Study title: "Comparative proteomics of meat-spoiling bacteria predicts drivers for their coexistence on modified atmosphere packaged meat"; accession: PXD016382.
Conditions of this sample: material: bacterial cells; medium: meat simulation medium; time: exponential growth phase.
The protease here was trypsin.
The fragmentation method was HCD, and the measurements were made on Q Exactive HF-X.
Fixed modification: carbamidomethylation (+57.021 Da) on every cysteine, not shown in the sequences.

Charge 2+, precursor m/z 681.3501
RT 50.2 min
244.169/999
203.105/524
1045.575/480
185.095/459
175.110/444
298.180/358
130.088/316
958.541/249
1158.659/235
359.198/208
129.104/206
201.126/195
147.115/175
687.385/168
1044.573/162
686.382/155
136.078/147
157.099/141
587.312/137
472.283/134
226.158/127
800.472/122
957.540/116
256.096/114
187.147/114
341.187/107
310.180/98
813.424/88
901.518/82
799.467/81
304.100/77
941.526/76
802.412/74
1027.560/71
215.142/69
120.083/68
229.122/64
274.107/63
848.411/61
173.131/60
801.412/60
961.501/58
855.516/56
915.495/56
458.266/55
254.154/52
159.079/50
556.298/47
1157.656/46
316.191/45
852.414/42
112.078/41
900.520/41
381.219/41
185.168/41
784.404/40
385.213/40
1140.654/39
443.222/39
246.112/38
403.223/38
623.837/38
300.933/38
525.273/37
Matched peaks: 120.083 -> immonium F; 129.104 -> y1-H2O; 130.088 -> y1-NH3; 136.078 -> immonium Y; 147.115 -> y1; 246.112 -> a3; 256.096 -> b3-H2O; 274.107 -> b3; 310.180 -> y2; 341.187 -> y6-NH3++; 381.219 -> y3; 623.837 -> y11++; 813.424 -> y7; 941.526 -> y8
Candidate sequences:
1) DSAFKDVFAAYK (confidence 99%)
Modifications: none; Theoretical neutral mass: 1360.6663 Da; Bonds covered: 7 of 11; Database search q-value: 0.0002; From protein: peptidylprolyl isomerase (BTBSAS_90081, A0A1D2KYS8); Location: 287-298; Protein's organism: Brochothrix thermosphacta; Measured neutral mass: 1360.686 Da